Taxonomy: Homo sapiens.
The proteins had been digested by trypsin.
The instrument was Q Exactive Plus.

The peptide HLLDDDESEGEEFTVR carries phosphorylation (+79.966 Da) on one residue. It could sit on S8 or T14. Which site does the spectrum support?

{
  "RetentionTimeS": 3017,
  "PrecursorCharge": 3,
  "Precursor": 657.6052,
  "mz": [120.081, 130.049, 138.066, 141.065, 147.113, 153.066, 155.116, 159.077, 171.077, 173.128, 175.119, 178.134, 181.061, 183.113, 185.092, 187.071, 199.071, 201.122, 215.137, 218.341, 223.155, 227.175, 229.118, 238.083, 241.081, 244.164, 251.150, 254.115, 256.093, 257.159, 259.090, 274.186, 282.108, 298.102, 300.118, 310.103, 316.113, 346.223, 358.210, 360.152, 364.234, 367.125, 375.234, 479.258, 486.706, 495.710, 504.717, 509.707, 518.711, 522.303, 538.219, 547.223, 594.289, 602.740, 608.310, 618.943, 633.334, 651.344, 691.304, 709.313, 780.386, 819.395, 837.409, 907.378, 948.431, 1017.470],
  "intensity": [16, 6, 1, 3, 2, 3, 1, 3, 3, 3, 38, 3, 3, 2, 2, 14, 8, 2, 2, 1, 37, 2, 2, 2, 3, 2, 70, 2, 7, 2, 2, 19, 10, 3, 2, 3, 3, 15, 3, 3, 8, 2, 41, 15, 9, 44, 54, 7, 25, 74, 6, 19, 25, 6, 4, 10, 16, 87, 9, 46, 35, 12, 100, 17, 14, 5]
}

The modification is on S8: HLLDDDES[Phospho]EGEEFTVR. The ions y4 at 522.303, y5 at 651.344 and y7 at 837.409 fit S8 and not T14.

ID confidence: almost certain
Marked peaks:
- y1, 175.119
- y2, 274.186
- y3, 375.234
- y4, 522.303
- y5, 651.344
- y6, 780.386
- y7, 837.409
- b2, 251.150
- b3, 364.234
- b4, 479.258
- b5, 594.289
- b6, 709.313
- y2-17, 257.159
- y3-17, 358.210
- y5-18, 633.334
- y7-18, 819.395
- y8-18, 948.431
- b3-18, 346.223
- b6-18, 691.304
- b8-98, 907.378
- b9-98^2, 518.711
- b10-98^2, 547.223
- a2, 223.155
- int. EG-28, 159.077
- int. TV-28, 173.128
- int. TV-18, 183.113
- int. EG, 187.071
- int. TV, 201.122
- int. LL, 227.175
- int. LD, 229.118
- int. EE-18, 241.081
- int. EE, 259.090
- int. EGE-18, 298.102
- int. EGE, 316.113
- immonium F, 120.081